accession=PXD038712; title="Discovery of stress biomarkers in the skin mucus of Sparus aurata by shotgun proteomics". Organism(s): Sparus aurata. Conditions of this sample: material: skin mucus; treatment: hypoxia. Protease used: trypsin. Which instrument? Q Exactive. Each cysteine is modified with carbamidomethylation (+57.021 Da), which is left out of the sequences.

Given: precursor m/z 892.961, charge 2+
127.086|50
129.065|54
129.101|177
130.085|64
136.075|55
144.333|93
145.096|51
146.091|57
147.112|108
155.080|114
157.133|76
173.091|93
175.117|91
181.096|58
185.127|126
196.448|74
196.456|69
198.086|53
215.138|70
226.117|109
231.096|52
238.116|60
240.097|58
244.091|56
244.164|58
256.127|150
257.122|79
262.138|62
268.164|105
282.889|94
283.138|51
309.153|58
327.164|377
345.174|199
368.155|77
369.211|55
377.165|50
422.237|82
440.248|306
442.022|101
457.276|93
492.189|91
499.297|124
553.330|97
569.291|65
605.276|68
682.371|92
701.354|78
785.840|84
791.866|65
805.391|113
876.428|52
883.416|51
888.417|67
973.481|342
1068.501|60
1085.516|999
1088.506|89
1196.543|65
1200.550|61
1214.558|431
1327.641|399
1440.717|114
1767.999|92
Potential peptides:
1. ATATIIEPTGESDNPLR - 90%
Modifications: none; Calculated monoisotopic mass: 1783.8952 Da; Intensity explained: 53%; From protein: Integrator complex subunit 4 (INTS4, A0A671UFQ4); Precursor neutral mass: 1783.907 Da; Residues the ladder does not order: A1-T2, A3-T4, P8-E11, S12-D13, N14-L16
Peak identities:
1085.516 → y_10
1214.558 → y_11
1327.641 → y_12
327.164 → b_4-H2O
440.248 → b_5-H2O
345.174 → b_4
256.127 → int. PTG
499.297 → y_4
1440.717 → y_13
155.080 → b_2-H2O
226.117 → b_3-H2O
553.330 → b_6-H2O
173.091 → b_2
682.371 → b_7-H2O
175.117 → y_1
701.354 → y_6
215.138 → int. TI
1196.543 → y_11-H2O
238.116 → int. PTG-H2O
145.096 → a_2